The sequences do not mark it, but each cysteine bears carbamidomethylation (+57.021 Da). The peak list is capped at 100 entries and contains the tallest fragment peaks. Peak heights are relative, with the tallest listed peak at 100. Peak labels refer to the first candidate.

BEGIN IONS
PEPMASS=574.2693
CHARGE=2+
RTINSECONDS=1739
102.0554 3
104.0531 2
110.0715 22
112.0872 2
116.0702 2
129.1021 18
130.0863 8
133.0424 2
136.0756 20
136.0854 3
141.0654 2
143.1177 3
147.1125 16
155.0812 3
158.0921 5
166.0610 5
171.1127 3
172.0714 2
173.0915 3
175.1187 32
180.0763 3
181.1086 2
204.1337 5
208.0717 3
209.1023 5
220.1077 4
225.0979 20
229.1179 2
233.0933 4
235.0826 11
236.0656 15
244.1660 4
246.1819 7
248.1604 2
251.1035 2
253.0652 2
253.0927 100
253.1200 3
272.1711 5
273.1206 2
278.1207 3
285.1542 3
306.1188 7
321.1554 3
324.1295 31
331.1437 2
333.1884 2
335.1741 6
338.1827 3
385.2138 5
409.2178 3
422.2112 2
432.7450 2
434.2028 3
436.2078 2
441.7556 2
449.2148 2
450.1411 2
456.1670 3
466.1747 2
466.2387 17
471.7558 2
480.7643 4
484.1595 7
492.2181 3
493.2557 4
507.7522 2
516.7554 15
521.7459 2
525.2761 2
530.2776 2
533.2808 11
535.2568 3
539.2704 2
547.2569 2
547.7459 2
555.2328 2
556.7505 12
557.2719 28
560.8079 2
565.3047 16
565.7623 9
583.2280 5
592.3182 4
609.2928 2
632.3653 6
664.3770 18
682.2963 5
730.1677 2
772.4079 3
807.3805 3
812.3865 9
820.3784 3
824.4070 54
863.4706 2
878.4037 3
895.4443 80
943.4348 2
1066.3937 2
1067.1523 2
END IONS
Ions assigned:
ion	m/z
y1 +R	175.1187
y2 +Y	338.1827
y3 +A	409.2178
y4 +G	466.2387
y5 +V	565.3047
y6 +V	664.3770
y7 +C	824.4070
y8 +A	895.4443
y9^2 +H	516.7554
b2 +DH	253.0927
b3 +A	324.1295
b4 +C	484.1595
b5 +V	583.2280
b6 +V	682.2963
y1-17	158.0921
y2-17	321.1554
y4-17	449.2148
y7-17	807.3805
b2-18	235.0826
b3-18	306.1188
a2	225.0979
a4	456.1670
a5	555.2328
int. HA-28	181.1086
int. HA	209.1023
int. ACV	331.1437
immonium H	110.0715
immonium R-17	112.0872
immonium C(cam)	133.0424
immonium Y	136.0756
First choice: DHACVVGAYR
Est. probability: 99%
Not ruled out: nothing close
Modified residues: only the fixed ones; Precursor error: +0.0 ppm; Cleavages seen: 9 of 9; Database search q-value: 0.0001; From protein: rRNA 2'-O-methyltransferase fibrillarin (AXG93_3256s1430, A0A176VMA2); Location: 294-303; Species: Marchantia polymorpha; Neutral mass: 1146.524 Da

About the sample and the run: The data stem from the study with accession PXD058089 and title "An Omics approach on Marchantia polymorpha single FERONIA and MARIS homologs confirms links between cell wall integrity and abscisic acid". The analysed material came from Marchantia polymorpha. Sample details: run type: fraction series; material: thallus with rhizoids; pooled conditions: Tak-1, Tak-2, Mpfer-1, Mpmri-1; extract: strong cation exchange fractionation; fraction: SCX fraction 7. Cleaved with trypsin. These are HCD spectra acquired on Q Exactive Plus.